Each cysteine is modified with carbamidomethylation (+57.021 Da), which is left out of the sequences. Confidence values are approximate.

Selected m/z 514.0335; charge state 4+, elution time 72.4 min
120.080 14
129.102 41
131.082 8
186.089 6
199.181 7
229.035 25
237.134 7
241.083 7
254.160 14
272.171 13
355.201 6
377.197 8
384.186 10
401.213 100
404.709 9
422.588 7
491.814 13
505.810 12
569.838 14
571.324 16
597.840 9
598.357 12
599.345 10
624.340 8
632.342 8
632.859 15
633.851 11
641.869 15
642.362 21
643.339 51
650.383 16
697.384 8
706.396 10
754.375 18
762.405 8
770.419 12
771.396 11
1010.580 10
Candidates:
* KDVLVRWLQGSQELPRE: probable, 90%
Mods: none
Formula: C91H149N27O27
Precursor error: -3.3 ppm
Bonds covered: 6 of 16
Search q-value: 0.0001
Fragment assignments: y3 +PRE 401.213, y5 +EL 643.339, y6 +Q 771.396, b8(2+) 505.810, b9(2+) +Q 569.838, b11(2+) +GS 641.869, b13(2+) +QE 770.419, y3-NH3 384.186, y6-NH3 754.375, y6-H2O(2+) 377.197, b11-H2O(2+) 632.859, b12-NH3(2+) 697.384, internal QG 186.089, internal PR 254.160

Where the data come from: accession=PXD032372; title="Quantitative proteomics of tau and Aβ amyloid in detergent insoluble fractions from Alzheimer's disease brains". Origin (species): Homo sapiens. Recorded for this sample: material: frontal cortex; clinical group: Alzheimer's disease. The enzyme used for digestion was Lys-N. MS/MS on Orbitrap Eclipse, fragmentation by HCD.